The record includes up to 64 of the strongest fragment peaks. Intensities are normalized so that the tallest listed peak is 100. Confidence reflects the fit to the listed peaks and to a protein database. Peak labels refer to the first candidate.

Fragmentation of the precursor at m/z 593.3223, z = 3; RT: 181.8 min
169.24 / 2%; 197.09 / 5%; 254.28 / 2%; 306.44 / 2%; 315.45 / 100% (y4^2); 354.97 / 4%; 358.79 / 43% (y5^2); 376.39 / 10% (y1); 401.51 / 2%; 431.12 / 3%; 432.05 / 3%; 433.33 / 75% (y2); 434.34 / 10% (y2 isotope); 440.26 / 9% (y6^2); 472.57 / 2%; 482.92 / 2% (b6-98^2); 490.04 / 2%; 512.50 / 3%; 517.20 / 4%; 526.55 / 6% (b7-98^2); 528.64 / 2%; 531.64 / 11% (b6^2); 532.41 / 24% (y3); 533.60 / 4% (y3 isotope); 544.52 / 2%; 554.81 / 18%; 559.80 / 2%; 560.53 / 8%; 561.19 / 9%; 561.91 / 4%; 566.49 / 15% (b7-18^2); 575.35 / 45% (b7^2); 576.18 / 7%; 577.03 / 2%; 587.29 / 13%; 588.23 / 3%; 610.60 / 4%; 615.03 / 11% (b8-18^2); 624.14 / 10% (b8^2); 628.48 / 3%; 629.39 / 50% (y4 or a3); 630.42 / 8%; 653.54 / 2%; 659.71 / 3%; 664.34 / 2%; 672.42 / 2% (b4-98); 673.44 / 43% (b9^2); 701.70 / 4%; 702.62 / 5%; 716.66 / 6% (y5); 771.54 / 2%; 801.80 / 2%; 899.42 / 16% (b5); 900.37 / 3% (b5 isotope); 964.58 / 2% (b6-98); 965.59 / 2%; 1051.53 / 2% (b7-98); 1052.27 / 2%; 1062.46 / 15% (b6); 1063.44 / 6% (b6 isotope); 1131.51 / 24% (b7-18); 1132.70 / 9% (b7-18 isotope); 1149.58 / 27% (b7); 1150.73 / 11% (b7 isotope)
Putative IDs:
1. [+229.1629]-FLS[+79.9663]LEYSPVGK[+229.1629] - confident, 99%
Mods: a TMT 6/10/11-plex tag on the N-terminus, phosphorylation on S3 and a TMT 6/10/11-plex tag on K11
Calculated monoisotopic mass: 1776.9469 Da
Precursor mass error: -1.0 ppm
Intensity explained: 81%
Bond coverage: 6 of 10
Protein: Rho GTPase-activating protein 39 (Arhgap39, P59281)
Location: 378-388
Residues whose order the peaks leave open: F1-E5

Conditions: Origin (species): Mus musculus. The sample: material: striatum; treatment: L-DOPA; extract: phosphopeptide enrichment (Fe-NTA). The enzyme used for digestion was trypsin. Which instrument and fragmentation? Orbitrap Fusion and CID. Fragments were measured at unit resolution, so match them within 0.5 m/z.